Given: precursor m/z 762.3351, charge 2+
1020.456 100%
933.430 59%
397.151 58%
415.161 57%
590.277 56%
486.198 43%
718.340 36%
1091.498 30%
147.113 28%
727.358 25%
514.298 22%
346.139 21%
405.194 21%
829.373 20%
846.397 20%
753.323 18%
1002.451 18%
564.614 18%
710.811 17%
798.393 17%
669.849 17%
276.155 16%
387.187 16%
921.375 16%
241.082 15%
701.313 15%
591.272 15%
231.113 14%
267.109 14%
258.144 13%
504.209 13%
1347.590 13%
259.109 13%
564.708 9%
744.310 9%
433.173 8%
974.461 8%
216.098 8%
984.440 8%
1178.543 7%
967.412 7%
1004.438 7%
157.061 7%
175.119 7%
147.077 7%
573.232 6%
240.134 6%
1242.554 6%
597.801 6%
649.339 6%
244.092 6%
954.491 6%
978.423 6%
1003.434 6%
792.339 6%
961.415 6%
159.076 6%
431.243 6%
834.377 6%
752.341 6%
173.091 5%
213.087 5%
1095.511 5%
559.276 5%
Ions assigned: y1 +K at 147.113, y2 +E at 276.155, y3 +E at 405.194, y5 +GQ at 590.277, y6 +Q at 718.340, y7 +Q at 846.397, y8 +S at 933.430, y9 +S at 1020.456, y10 +A at 1091.498, y11 +S at 1178.543, b2 +[-17.0265]-QF at 259.109, b3 +S at 346.139, b4 +S at 433.173, b5 +A at 504.209, y2-18 at 258.144, y3-18 at 387.187, y6-17 at 701.313, y7-17 at 829.373, y9-18 at 1002.451, y9-17 at 1003.434, b4-18 at 415.161, b5-18 at 486.198, b6-18 at 573.232, a2 at 231.113, precursor-18^2 at 753.323, int SA at 159.076, int SQ at 216.098, y9-17+i at 1004.438
Likeliest peptide: [-17.0265]-QFSSASSQQGQEEK
Match confidence: 0.99
Calculated monoisotopic mass: 1522.6536 Da
Precursor error: +1.4 ppm
Intensity explained: 63%
Source protein: Translation initiation factor eIF2B subunit gamma (EIF2B3, Q9NR50)
Species: Homo sapiens
Measured neutral mass: 1522.656 Da

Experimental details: The sample is from Homo sapiens. Recorded for this sample: strain: NB4; material: cells; medium: RPMI-1640; method: label-free nanoLC-MS/MS, Q Exactive, Top10 HCD. The protein sample was treated with trypsin for digestion. The peptide ions were fragmented by HCD.